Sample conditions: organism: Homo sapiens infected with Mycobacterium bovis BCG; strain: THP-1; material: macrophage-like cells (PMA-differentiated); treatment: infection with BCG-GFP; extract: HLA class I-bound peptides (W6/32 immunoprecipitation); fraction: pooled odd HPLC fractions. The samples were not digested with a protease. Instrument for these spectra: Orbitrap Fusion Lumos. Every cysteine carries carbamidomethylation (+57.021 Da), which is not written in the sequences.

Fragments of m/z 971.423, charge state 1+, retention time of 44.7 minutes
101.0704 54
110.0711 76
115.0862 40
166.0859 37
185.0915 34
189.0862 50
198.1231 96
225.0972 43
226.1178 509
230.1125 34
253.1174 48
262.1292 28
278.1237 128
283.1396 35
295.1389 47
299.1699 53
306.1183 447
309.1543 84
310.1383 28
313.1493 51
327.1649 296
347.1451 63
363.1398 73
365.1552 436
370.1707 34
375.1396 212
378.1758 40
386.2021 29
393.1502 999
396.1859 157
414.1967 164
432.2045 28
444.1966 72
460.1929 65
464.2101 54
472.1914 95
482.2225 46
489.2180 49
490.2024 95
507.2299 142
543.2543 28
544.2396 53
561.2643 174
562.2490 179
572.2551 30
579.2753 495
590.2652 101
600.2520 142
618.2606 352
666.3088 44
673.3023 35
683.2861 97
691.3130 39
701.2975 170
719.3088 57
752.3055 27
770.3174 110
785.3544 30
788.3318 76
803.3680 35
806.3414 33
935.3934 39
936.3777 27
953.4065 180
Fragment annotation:
* 393.1502 = b4
* 226.1178 = PQ internal
* 579.2753 = y5
* 306.1183 = b3
* 365.1552 = a4
* 618.2606 = b6
* 327.1649 = PQT internal
* 375.1396 = b4-H2O
* 953.4065 = precursor-H2O
* 562.2490 = y5-NH3
* 561.2643 = y5-H2O
* 701.2975 = b7-H2O
* 414.1967 = SPQT internal
* 600.2520 = b6-H2O
* 278.1237 = a3
* 590.2652 = a6
* 198.1231 = PQ-CO internal
* 490.2024 = b5
* 472.1914 = b5-H2O
* 309.1543 = PQT-H2O internal
* 788.3318 = b8-H2O
* 110.0711 = imm. H
* 719.3088 = b7
* 464.2101 = y4-H2O
* 101.0704 = imm. Q
* 313.1493 = SPQ internal
* 189.0862 = TS internal
* 253.1174 = y2
* 295.1389 = SPQ-H2O internal
* 482.2225 = y4
* 666.3088 = y6
* 225.0972 = HS internal
* 691.3130 = a7
* 166.0859 = y1
* 803.3680 = y7
* 185.0915 = SP internal
* 230.1125 = QT internal
* 806.3414 = b8
* 785.3544 = y7-H2O
Candidates:
1) (pyro)-QGHSPQTSF, 0.99
Modified residues: cyclisation to pyroglutamate on the N-terminus
Formula: C42H58N12O15
Cleavages seen: 7 of 8
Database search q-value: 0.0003
Source protein: FERM domain-containing protein 4B (FRMD4B, Q9Y2L6)
Position in protein: 912-920
Neutral mass: 970.416 Da
Residues the ladder does not order: Q1-G2